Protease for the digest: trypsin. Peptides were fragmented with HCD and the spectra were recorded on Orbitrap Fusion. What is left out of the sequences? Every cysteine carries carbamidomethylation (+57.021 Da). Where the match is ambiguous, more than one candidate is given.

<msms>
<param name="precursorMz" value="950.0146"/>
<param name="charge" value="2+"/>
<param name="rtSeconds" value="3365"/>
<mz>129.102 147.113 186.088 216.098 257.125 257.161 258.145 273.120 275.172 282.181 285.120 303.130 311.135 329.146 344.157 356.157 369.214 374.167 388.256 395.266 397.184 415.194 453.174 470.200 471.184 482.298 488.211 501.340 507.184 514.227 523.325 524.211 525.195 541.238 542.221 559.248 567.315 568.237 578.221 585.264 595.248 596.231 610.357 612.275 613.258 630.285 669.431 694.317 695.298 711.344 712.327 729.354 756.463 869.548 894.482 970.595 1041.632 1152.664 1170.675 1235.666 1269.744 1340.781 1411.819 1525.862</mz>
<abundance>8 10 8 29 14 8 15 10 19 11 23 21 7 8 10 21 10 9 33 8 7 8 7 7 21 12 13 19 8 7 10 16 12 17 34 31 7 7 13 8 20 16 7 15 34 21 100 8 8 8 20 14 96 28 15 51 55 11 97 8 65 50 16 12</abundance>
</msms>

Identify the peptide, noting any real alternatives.
TNSANAAVEATISPALLQK (confidence 99%)

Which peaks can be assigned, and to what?
129.10 = y1-H2O; 147.11 = y1; 186.09 = AN internal; 216.10 = b2; 257.13 = ANA internal; 257.16 = y2-H2O; 258.15 = y2-NH3; 273.12 = NSA internal; 275.17 = y2; 282.18 = PAL internal; 285.12 = b3-H2O; 303.13 = b3; 344.16 = SANA internal; 356.16 = b4-H2O; 369.21 = ISPA internal; 374.17 = b4; 388.26 = y3; 395.27 = PALL internal; 470.20 = b5-H2O; 471.18 = b5-NH3; 488.21 = b5; 501.34 = y4; 523.33 = PALLQ internal; 541.24 = b6-H2O; 542.22 = b6-NH3; 559.25 = b6; 612.28 = b7-H2O; 613.26 = b7-NH3; 630.29 = b7; 669.43 = y6; 711.34 = b8-H2O; 712.33 = b8-NH3; 729.35 = b8; 756.46 = y7; 869.55 = y8; 970.60 = y9; 1041.63 = y10; 1152.66 = y11-H2O; 1170.68 = y11; 1269.74 = y12; 1340.78 = y13; 1411.82 = y14; 1525.86 = y15

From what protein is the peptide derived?
Trigger factor (tig, A0A2D3WHS4, Sulfurospirillum cavolei), residues 8 to 26 (shared; other genes: 1).

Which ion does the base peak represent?
The peak at m/z 669.431 is y6: the last 6 residues (PALLQK), charge 1+.

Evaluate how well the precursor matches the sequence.
Referenced to the computed m/z of 950.0127, the error is +2.0 ppm.